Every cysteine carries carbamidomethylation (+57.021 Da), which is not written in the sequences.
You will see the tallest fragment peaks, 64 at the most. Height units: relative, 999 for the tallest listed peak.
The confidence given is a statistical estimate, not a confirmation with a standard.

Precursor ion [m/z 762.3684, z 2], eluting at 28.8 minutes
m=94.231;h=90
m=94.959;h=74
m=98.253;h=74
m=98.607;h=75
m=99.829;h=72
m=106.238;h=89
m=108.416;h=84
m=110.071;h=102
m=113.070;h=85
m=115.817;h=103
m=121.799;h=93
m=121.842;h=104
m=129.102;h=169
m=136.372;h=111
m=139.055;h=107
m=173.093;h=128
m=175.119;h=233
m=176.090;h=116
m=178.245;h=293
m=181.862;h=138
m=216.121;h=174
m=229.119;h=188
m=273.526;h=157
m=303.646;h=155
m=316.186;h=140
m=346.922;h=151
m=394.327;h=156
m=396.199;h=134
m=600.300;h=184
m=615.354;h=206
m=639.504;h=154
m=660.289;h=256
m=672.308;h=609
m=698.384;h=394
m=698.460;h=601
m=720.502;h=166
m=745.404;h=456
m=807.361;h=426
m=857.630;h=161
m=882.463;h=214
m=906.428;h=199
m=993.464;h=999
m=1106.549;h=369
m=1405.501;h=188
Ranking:
1) TGTGTLSVFGH[Oxidation]QM[Oxidation]R [0.40]
Observed mass: 1522.722 Da
Fragment ions: 110.071 imm(H), 175.119 y1+, 600.300 b7-H2O+, 660.289 y5+, 807.361 y6+, 906.428 y7+, 993.464 y8+, 1106.549 y9+

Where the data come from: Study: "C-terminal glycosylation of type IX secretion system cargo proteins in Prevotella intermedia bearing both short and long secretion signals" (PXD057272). The sample material stems from Prevotella intermedia ATCC 25611 = DSM 20706. Experimental condition: strain: ATCC 25611; medium: brain-heart infusion and tryptic soy broth with hemin, vitamin K and cysteine; time: 24 h growth. Digestion of the proteins employed trypsin. For these measurements the instrument was Orbitrap Fusion Lumos.